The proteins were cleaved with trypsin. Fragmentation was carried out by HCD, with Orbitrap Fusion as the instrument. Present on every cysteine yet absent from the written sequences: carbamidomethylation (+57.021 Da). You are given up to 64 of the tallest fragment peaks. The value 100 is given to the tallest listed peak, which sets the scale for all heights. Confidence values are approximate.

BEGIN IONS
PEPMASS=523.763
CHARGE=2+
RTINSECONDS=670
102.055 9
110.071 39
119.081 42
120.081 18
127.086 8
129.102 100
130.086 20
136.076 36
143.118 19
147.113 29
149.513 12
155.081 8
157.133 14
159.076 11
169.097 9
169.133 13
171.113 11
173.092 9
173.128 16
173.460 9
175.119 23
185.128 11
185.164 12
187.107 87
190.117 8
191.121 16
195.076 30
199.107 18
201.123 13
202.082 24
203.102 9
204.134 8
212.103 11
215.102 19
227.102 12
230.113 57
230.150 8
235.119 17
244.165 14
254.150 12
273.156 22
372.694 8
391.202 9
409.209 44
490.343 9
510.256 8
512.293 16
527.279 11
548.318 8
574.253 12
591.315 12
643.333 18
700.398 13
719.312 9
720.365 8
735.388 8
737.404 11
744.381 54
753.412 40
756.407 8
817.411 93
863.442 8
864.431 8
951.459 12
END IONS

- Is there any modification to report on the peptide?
  Yes. Present: oxidation on M7.

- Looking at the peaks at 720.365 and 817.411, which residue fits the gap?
  That is a gap of 97.046, so it matches proline (P) (residue mass 97.053).

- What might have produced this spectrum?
  TQPESLM[Oxidation]PK
Match probability: 99%

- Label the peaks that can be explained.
  y1 = 147.11; y2 = 244.17; y3 = 391.20; y5 = 591.32; y6 = 720.37; y7 = 817.41; y7^2+ = 409.21; b2 = 230.11; y1-H2O = 129.10; y1-NH3 = 130.09; y7-CH4SO = 753.41; b2-H2O = 212.10; int PESLM[Oxidation] = 574.25; E immonium = 102.06
Probable second peptide in the scan: SGGVTMSHLR (2+, m/z 522.77): y1 = 175.12; b3 = 202.08; y4 = 512.29; y5 = 643.33; y6 = 744.38